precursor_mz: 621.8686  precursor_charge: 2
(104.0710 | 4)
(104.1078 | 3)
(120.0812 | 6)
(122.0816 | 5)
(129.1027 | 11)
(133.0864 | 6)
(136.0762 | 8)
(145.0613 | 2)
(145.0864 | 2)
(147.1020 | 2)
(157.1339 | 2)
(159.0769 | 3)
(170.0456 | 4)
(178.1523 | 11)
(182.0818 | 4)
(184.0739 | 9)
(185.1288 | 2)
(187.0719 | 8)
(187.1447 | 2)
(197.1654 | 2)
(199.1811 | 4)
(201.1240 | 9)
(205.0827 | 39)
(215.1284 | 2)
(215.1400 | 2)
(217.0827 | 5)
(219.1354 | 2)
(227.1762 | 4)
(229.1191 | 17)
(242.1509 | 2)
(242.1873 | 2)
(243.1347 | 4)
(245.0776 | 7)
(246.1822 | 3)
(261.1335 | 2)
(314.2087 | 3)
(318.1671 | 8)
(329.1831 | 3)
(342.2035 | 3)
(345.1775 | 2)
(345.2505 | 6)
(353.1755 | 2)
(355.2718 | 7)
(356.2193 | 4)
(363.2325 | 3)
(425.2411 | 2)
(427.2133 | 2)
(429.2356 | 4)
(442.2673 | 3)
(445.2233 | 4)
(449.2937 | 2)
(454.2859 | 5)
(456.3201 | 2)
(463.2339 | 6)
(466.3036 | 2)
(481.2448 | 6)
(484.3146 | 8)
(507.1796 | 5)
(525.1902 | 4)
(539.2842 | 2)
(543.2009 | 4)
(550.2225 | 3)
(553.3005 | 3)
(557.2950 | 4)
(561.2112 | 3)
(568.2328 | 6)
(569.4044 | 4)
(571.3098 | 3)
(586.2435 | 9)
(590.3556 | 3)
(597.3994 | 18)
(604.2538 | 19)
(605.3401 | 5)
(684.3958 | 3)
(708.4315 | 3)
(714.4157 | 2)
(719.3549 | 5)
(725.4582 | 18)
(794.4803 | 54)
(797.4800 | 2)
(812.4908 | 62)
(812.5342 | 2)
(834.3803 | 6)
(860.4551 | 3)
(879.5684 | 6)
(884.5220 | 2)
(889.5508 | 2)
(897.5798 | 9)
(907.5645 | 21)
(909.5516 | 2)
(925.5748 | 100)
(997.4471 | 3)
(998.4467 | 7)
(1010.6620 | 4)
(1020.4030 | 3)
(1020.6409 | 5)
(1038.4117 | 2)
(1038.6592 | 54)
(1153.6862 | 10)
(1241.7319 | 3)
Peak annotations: y2 at 205.0827, y3 at 318.1671, b2 at 242.1873, b3 at 355.2718, b4 at 484.3146, b5 at 597.3994, b6 at 725.4582, b6^2 at 363.2325, b7 at 812.4908, b8 at 925.5748, b9 at 1038.6592, b10 at 1153.6862, y2-H2O at 187.0719, b4-H2O at 466.3036, b6-NH3 at 708.4315, b7-H2O at 794.4803, b8-H2O at 907.5645, b8-H2O^2 at 454.2859, b9-H2O at 1020.6409, a4 at 456.3201, a5 at 569.4044, a8 at 897.5798, a9 at 1010.6620, int(LL-CO) at 199.1811, int(SL) at 201.1240, int(LE-CO) at 215.1400, int(LL) at 227.1762, int(LD) at 229.1191, int(IQ) at 242.1509, int(LE) at 243.1347, int(SLL) at 314.2087, int(IQS) at 329.1831, int(LLD) at 342.2035, int(LLE) at 356.2193, int(SLLD) at 429.2356, int(IQSL) at 442.2673
Leading candidate: KLLEIQSLLDA (0.99)
PTMs: none; Mass error: -0.4 ppm; Matched intensity: 66%; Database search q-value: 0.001; Species: Homo sapiens; Precursor neutral mass: 1241.723 Da; Order taken from the database: K1-L2

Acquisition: Species of origin: Homo sapiens. Immunopeptidomics of HLA class I peptides from HCT116 colon cancer cells treated with the PRMT5 inhibitor T1-44 or DMSO vehicle. The aim is to find retained-intron-derived peptides presented on MHC class I after PRMT5 inhibition. Sample conditions: strain: HCT116; material: colon cancer cells. A protease was not used on the sample before the peptides were measured. Acquired on Orbitrap Fusion Lumos.